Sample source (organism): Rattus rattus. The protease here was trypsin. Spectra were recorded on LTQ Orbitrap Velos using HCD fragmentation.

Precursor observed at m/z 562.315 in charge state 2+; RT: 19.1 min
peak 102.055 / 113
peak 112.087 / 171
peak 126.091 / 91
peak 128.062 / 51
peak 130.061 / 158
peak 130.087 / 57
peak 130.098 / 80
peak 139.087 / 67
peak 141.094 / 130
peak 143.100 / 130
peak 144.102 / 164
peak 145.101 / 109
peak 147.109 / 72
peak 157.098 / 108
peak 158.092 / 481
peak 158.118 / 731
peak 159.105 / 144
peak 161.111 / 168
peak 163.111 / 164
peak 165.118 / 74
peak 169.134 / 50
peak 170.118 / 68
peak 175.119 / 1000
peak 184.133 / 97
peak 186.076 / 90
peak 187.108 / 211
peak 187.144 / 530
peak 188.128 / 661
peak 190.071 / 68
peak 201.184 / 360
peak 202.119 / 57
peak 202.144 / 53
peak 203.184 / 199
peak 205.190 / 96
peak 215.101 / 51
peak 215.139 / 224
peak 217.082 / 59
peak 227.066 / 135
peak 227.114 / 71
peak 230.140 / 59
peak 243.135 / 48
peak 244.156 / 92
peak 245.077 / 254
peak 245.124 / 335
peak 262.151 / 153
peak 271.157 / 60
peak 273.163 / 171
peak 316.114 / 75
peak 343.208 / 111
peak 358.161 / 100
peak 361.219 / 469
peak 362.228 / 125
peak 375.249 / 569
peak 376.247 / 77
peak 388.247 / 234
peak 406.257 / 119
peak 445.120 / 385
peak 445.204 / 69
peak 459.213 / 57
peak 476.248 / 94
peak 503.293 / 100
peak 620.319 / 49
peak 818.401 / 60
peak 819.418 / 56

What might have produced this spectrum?
(itraq8)-TIEDVSR
P(correct): 0.99

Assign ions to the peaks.
102.055 imm E; 112.087 imm R-NH3; 158.092 y1-NH3+; 175.119 y1+; 245.124 y2-NH3+; 262.151 y2+; 343.208 y3-H2O+; 358.161 internal IED; 361.219 y3+; 362.228 y3+ iso1; 406.257 b1+; 476.248 y4+

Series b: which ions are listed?
b1.

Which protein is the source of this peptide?
E3 ubiquitin-protein ligase UHRF (Uhrf2, A0ABK0LZ93, Rattus norvegicus), residues 15 to 21.

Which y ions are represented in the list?
y1, y2, y3 and y4.